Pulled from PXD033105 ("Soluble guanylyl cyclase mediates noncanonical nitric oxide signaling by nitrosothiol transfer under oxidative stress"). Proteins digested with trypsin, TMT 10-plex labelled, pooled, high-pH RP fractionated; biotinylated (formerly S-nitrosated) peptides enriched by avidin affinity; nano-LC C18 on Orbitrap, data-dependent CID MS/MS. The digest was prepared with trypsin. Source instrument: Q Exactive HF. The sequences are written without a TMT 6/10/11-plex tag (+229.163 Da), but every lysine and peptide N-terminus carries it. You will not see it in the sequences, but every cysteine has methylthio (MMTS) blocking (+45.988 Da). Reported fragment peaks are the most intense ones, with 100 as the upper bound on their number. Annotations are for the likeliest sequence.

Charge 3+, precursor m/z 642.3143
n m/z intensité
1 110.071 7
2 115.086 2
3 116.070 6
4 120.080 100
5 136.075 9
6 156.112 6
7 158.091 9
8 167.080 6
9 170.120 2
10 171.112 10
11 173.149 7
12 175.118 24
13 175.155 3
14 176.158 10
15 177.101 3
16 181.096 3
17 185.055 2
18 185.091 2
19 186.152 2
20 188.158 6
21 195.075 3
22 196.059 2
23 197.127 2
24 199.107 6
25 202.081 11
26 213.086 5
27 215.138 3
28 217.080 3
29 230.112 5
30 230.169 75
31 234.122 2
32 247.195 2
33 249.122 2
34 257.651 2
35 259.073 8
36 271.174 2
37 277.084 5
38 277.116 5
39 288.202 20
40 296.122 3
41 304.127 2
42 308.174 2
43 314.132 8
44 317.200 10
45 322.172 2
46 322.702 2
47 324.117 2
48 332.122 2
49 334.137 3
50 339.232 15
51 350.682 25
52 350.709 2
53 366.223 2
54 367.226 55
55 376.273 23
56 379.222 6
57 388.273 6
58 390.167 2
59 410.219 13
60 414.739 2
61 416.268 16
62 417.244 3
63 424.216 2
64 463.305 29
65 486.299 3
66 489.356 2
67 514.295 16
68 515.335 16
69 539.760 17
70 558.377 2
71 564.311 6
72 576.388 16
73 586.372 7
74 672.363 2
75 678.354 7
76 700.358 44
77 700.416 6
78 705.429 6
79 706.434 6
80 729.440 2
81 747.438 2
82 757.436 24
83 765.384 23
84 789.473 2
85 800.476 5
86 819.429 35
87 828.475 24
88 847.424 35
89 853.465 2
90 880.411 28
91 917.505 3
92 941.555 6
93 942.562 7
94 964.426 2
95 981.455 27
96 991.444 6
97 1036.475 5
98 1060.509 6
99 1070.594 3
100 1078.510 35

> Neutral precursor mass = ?
1923.921 Da [(m/z − 1.00728) × 3].

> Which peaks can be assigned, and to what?
175.118 y1 +R, 288.202 y2 +L, 417.244 y3 +E, 564.311 y4 +F, 678.354 y5 +N, 765.384 y6 +S, 880.411 y7 +D, 981.455 y8 +T, 1078.510 y9 +P, 539.760 y9++, 367.226 b1 +H, 514.295 b2 +F, 257.651 b2++, 322.172 b3++ +E, 700.358 b4 +G, 350.682 b4++, 847.424 b5 +F, 424.216 b5++, 158.091 y1-NH3, 271.174 y2-NH3, 964.426 y8-NH3, 1060.509 y9-H2O, 339.232 a1, 486.299 a2, 672.363 a4, 819.429 a5, 171.112 PT-CO internal, 181.096 PT-H2O internal, 199.107 PT internal, 202.081 SN internal, 217.080 TD internal, 249.122 FE-CO internal, 277.116 FE internal, 296.122 PTD-H2O internal, 314.132 PTD internal, 334.137 FEG internal, 110.071 Imm-H, 120.080 Imm-F, 230.169 tag ion

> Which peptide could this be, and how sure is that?
HFEGFPTDSNFELR
P(correct): 99%

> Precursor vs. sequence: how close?
The computed m/z is 642.3179; the error is therefore -5.6 ppm.

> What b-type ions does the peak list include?
b1, b2, b3, b4 and b5.

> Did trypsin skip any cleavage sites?
None present.